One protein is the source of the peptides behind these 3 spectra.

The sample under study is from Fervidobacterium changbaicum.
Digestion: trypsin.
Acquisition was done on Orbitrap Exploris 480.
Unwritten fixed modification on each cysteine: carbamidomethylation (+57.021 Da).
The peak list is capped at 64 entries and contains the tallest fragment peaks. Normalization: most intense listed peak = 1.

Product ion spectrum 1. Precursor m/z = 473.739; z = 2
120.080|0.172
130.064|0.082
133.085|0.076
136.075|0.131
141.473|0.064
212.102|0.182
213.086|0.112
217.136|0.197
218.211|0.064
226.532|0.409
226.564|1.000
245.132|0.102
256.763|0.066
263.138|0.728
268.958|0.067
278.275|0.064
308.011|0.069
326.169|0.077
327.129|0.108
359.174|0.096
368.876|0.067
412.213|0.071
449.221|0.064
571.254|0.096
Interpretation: MINPDIPF
Reliability: probable, 95%
Identified fragments:
mz,ion
120.08,imm(F)
217.14,a2
245.13,b2
263.14,y2
326.17,internal PDI
327.13,internal NPD
359.17,b3
571.25,b5

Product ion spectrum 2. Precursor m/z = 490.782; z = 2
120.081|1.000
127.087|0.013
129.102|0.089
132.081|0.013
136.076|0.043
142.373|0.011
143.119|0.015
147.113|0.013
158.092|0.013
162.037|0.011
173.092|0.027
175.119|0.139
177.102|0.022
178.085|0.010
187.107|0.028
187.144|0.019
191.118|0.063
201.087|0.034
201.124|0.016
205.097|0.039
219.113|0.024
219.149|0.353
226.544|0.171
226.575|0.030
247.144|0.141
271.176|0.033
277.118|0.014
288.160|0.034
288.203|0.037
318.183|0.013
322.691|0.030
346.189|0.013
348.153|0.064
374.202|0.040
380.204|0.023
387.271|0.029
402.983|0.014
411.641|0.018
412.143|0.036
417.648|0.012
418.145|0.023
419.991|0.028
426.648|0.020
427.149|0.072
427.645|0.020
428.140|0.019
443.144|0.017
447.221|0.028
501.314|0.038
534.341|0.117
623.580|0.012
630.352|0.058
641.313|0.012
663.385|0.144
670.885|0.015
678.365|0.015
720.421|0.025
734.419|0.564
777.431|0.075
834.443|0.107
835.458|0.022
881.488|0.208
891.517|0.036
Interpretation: VFAEFVIR
Reliability: confident, 99%
Identified fragments:
mz,ion
120.08,imm(F)
158.09,y1-NH3
173.09,internal AE-CO
175.12,y1
191.12,internal FA-CO
201.09,internal AE
219.11,internal FA
219.15,a2
247.14,b2
271.18,y2-NH3
277.12,internal EF
288.20,y2
318.18,b3
348.15,internal FAE
387.27,y3
447.22,b4
534.34,y4
663.39,y5
734.42,y6
881.49,y7

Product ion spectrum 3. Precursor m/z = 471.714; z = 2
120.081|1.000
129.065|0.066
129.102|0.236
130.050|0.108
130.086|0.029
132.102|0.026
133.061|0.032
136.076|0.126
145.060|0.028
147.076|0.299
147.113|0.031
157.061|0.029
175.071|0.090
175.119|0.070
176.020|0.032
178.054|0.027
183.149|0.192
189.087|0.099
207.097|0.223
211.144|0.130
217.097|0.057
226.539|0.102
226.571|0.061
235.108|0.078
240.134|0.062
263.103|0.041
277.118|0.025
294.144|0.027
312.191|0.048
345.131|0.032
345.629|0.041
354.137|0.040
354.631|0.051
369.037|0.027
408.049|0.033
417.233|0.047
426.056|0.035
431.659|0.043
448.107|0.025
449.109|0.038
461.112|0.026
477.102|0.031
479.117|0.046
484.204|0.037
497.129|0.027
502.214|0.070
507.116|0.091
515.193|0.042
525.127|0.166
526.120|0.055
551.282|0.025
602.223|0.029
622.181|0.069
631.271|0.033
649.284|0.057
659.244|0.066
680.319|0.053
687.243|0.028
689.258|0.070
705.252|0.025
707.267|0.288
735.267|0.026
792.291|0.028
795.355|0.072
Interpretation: FDEKEFQ
Reliability: confident, 98%
Identified fragments:
mz,ion
120.08,imm(F)
129.07,y1-H2O
130.05,y1-NH3
147.08,y1
235.11,a2
263.10,b2
277.12,y2-NH3
294.14,y2
502.21,internal DEKE
551.28,y4
631.27,b5-H2O
649.28,b5
680.32,y5
795.36,y6

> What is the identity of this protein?
Uncharacterized protein (CBS1_04195, A0ABX5QRE6).

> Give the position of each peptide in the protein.
VFAEFVIR (36-43), MINPDIPF (47-54), FDEKEFQ (62-68).

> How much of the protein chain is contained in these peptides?
19%, that is 23 of 124 residues.